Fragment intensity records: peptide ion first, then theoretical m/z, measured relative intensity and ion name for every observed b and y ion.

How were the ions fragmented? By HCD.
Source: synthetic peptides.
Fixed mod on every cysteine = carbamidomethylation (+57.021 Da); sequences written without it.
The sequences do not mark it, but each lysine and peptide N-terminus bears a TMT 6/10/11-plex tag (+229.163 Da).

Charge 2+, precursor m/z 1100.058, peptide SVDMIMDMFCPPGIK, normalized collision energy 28
(376.276 380) "y1"
(416.271 60) "b2"
(531.298 320) "b3"
(643.434 120) "y4"
(662.338 120) "b4"
(740.487 999) "y5"
(775.422 260) "b5"
(900.517 250) "y6"
(906.463 160) "b6"
(1021.490 450) "b7"
(1047.586 90) "y7"
(1152.530 140) "b8"
(1178.626 190) "y8"
(1293.653 160) "y9"
(1299.599 160) "b9"
(1424.694 130) "y10"
(1459.629 380) "b10"
(1537.778 50) "y11"
(1668.818 90) "y12"

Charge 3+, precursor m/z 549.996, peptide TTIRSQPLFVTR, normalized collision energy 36
(175.119 999) "y1"
(276.167 170) "y2"
(331.218 210) "b1"
(351.229 190) "b4^2"
(366.724 20) "y6^2"
(375.235 150) "y3"
(394.745 80) "b5^2"
(432.266 639) "b2"
(458.774 659) "b6^2"
(507.301 240) "b7^2"
(522.303 350) "y4"
(545.350 260) "b3"
(552.320 20) "y9^2"

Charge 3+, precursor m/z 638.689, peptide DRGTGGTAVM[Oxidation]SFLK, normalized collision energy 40
(251.153 40) "b2^2"
(279.664 10) "b3^2"
(330.187 20) "b4^2"
(345.197 90) "b1"
(358.698 30) "b5^2"
(376.276 999) "y1"
(387.209 30) "b6^2"
(437.733 370) "b7^2"
(473.251 809) "b8^2"
(489.360 819) "y2"
(501.298 40) "b2"
(522.785 480) "b9^2"
(558.320 10) "b3"
(596.303 150) "b10^2"
(636.428 400) "y3"
(639.819 30) "b11^2"
(659.367 10) "b4"
(713.353 10) "b12^2"
(716.389 40) "b5"
(723.460 579) "y4"
(773.410 40) "b6"
(870.496 60) "y5"
(874.458 170) "b7"
(945.495 400) "b8"
(1044.564 150) "b9"

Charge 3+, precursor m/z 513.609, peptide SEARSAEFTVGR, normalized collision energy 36
(175.119 440) "y1"
(216.632 10) "y4^2"
(232.140 150) "y2"
(290.166 20) "y5^2"
(317.202 110) "b1"
(331.209 150) "y3"
(337.195 330) "b4^2"
(380.711 70) "b5^2"
(416.230 70) "b6^2"
(432.257 310) "y4"
(446.245 569) "b2"
(480.751 390) "b7^2"
(511.773 20) "y9^2"
(517.282 150) "b3"
(547.291 999) "y10^2"
(554.285 230) "b8^2"
(579.325 500) "y5"
(604.809 460) "b9^2"
(611.812 50) "y11^2"
(654.343 160) "b10^2"
(682.854 300) "b11^2"
(708.367 240) "y6"
(779.405 170) "y7"
(866.437 270) "y8"
(960.495 10) "b7"
(1107.563 10) "b8"
(1208.611 40) "b9"

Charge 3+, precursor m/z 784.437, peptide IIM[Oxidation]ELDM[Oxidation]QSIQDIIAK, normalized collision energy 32
(343.254 80) "b1"
(376.276 589) "y1"
(447.313 999) "y2"
(456.338 120) "b2"
(560.397 929) "y3"
(603.374 60) "b3"
(673.481 290) "y4"
(732.416 140) "b4"
(788.508 400) "y5"
(845.500 300) "b5"
(916.567 480) "y6"
(960.527 330) "b6"
(1029.651 100) "y7"
(1107.563 160) "b7"
(1116.683 50) "y8"
(1235.621 140) "b8"
(1322.653 120) "b9"
(1435.737 60) "b10"

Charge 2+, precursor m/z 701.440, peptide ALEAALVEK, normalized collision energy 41
(301.207 759) "b1"
(376.276 589) "y1"
(414.291 420) "b2"
(505.318 480) "y2"
(543.334 809) "b3"
(604.387 400) "y3"
(614.371 659) "b4"
(685.408 999) "b5"
(717.471 270) "y4"
(788.508 240) "y5"
(798.492 639) "b6"
(859.545 260) "y6"
(897.561 290) "b7"
(988.588 170) "y7"
(1026.603 120) "b8"
(1101.672 130) "y8"

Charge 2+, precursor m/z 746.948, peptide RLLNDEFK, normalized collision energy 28
(376.276 490) "y1"
(386.271 300) "b1"
(421.258 40) "b5^2"
(523.344 310) "y2"
(612.439 60) "b3"
(652.387 669) "y3"
(726.482 120) "b4"
(767.414 110) "y4"
(841.509 999) "b5"
(881.457 100) "y5"
(970.552 210) "b6"
(994.541 110) "y6"
(1107.625 290) "y7"
(1117.620 90) "b7"

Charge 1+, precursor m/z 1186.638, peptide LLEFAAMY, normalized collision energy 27
(343.254 130) "b1"
(456.338 170) "b2"
(585.381 430) "b3"
(732.449 440) "b4"
(803.486 709) "b5"
(874.524 999) "b6"
(1005.564 659) "b7"

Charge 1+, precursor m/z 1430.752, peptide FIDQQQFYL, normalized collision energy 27
(377.239 190) "b1"
(490.323 300) "b2"
(605.350 999) "b3"
(733.408 360) "b4"
(826.409 10) "y6"
(861.467 579) "b5"
(989.525 739) "b6"
(1054.520 20) "y8"
(1136.594 849) "b7"
(1299.657 649) "b8"